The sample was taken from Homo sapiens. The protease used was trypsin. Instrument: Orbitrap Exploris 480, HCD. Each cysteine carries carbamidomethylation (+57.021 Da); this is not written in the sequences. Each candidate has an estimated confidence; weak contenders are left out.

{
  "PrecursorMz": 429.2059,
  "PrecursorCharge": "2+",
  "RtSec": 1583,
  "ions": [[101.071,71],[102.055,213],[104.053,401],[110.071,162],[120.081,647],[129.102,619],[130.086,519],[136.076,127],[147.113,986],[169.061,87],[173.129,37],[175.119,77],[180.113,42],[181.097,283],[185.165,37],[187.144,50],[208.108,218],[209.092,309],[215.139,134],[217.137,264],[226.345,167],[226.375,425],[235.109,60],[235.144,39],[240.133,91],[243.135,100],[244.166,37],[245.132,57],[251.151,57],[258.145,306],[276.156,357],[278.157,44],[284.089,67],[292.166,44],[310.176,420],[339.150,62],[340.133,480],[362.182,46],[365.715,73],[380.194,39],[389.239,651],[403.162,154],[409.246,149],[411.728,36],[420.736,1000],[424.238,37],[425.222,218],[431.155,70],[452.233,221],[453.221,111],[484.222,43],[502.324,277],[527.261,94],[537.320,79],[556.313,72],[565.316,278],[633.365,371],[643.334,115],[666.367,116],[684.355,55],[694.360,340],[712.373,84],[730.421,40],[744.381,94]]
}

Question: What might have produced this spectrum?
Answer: EGDFVYK
Assignment confidence: strong

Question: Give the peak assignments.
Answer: y1 147.113, F immonium 120.081, y1-H2O 129.102, y1-NH3 130.086, y2 310.176, a1 102.055, y3 409.246, Y immonium 136.076, b2-H2O 169.061, y4 556.313, b4-H2O 431.155, b3-H2O 284.089, y2-H2O 292.166

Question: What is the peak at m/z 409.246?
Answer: The peak at m/z 409.246 is assigned to y3, which represents the last 3 residues (VYK), charge 1+.